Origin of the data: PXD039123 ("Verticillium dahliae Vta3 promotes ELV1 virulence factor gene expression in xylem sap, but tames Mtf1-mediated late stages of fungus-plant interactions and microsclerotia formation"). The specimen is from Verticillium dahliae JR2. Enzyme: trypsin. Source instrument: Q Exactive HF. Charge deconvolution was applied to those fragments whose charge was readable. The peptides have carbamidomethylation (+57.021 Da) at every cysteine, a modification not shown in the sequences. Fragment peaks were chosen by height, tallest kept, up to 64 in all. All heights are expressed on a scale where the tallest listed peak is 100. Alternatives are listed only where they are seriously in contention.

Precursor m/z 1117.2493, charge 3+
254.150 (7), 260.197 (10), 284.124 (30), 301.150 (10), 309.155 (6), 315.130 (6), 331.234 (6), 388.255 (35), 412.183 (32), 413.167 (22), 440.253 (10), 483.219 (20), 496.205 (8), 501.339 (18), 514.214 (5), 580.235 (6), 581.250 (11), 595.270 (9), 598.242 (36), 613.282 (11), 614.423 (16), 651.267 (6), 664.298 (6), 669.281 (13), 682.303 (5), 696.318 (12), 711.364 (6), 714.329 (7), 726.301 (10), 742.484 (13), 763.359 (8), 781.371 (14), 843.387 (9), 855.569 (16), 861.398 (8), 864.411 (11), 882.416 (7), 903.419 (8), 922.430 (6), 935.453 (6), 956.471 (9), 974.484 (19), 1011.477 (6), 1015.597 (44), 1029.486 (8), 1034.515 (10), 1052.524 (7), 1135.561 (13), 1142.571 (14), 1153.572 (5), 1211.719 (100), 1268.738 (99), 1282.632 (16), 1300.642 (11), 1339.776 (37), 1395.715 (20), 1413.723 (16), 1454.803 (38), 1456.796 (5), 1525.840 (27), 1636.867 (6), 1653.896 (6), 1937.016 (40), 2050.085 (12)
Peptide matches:
1) LSAPAPGEETVTFIPDAQADAGPVCLQLLGALK [0.99]
Formula: C149H241N37O48S
Calculated monoisotopic mass: 3348.7275 Da
Precursor error: -0.4 ppm
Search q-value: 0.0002
Precursor neutral mass: 3348.726 Da
Residues whose order the peaks leave open: L1-A5, P6-V11, P15-A17, P23-V24, L32-K33
Fragment ions: y11 = 1211.719 | y12 = 1268.738 | y9 = 1015.597 | y19 = 1937.016 | y14 = 1454.803 | y13 = 1339.776 | y4 = 388.255 | int(PDAQ) = 412.183 | int(PGE) = 284.124 | y15 = 1525.840 | int(PGEE) = 413.167 | b14-H2O = 1395.715 | int(PDAQA) = 483.219 | y5 = 501.339 | b13-H2O = 1282.632 | y8 = 855.569 | y6 = 614.423 | b14 = 1413.723 | b12-H2O = 1135.561 | y7 = 742.484 | y20 = 2050.085 | int(PGEETV) = 613.282 | b13 = 1300.642 | y2 = 260.197 | b5 = 440.253 | b11-H2O = 1034.515 | b11 = 1052.524 | b3-H2O = 254.150 | y16 = 1653.896 | y16-NH3 = 1636.867 | y3 = 331.234 | b10-H2O = 935.453 | int(DAQ) = 315.130 | int(PGEET) = 514.214 | b12 = 1153.572